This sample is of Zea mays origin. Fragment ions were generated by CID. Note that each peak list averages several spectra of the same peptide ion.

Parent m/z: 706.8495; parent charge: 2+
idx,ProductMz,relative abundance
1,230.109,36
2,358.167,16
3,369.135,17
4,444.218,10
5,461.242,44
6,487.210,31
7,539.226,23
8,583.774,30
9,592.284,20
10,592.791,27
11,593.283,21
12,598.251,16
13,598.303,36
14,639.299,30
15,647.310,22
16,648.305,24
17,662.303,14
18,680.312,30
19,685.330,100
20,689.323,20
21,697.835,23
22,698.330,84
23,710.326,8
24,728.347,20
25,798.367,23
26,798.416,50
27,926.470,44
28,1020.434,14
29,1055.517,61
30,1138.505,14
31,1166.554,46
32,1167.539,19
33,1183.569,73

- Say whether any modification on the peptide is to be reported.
  Nope.

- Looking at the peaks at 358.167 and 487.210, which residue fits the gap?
  The observed gap, 129.043, agrees with the residue mass of glutamate (E), 129.043.

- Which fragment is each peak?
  {"y3 +WQK": 461.24, "y4 +H": 598.30, "y5 +S": 685.33, "y6 +L": 798.42, "y7 +Q": 926.47, "y8 +E": 1055.52, "y9 +Q": 1183.57, "y9++": 592.28, "b2 +TQ": 230.11, "b3 +Q": 358.17, "b4 +E": 487.21, "b6 +QL": 728.35, "b9 +SHW": 1138.51, "y3-NH3": 444.22, "y9-NH3": 1166.55, "y9-NH3++": 583.77, "y10-H2O++": 647.31, "b6-H2O": 710.33, "p-H2O++": 697.84, "p-NH3++": 698.33, "internal SHWQ": 539.23, "y9++ M+1": 592.79, "y9++ M+2": 593.28, "y9-NH3 M+1": 1167.54}

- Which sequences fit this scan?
  TQQEQLSHWQK
Chance of being right: 99%

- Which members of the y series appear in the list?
  y3, y4, y5, y6, y7, y8 and y9.

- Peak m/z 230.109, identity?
  The signal at m/z 230.109 is annotated b2: the first 2 residues (TQ), charge 1+.

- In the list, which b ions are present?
  b2, b3, b4, b6 and b9.